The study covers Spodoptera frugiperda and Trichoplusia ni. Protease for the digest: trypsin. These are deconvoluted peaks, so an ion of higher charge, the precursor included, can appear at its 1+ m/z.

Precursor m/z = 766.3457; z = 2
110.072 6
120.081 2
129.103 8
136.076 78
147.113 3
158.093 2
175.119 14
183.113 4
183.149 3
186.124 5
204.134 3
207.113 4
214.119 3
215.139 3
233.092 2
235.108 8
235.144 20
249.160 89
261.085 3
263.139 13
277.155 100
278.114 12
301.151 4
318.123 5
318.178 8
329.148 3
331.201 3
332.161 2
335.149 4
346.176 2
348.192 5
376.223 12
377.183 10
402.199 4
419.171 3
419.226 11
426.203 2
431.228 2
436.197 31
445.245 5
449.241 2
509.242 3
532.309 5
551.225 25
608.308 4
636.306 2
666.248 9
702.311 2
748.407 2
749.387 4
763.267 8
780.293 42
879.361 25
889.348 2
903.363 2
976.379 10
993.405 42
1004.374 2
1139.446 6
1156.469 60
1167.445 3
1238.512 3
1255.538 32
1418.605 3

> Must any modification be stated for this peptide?
Yes, report carbamidomethylation on C11.

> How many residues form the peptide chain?
12 residues long.

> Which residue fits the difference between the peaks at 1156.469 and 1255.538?
The step is 99.069; valine (V) has residue mass 99.068 and matches it.

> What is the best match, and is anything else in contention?
LYVYNVNDDTC[Carbamidomethyl]R - 99%

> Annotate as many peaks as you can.
175.119	y1
335.149	y2
436.197	y3
551.225	y4
666.248	y5
780.293	y6
879.361	y7
993.405	y8
1156.469	y9
1255.538	y10
1418.605	y11
277.155	b2
376.223	b3
158.093	y1-NH3
318.123	y2-NH3
419.171	y3-NH3
763.267	y6-NH3
976.379	y8-NH3
1139.446	y9-NH3
1238.512	y10-NH3
636.306	b5-NH3
249.160	a2
186.124	internal-NV-CO
214.119	internal-NV
235.144	internal-YV-CO
263.139	internal-YV
278.114	internal-YN
329.148	internal-VND
377.183	internal-VYN
426.203	internal-YVY
136.076	imm Y

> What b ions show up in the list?
b2 and b3.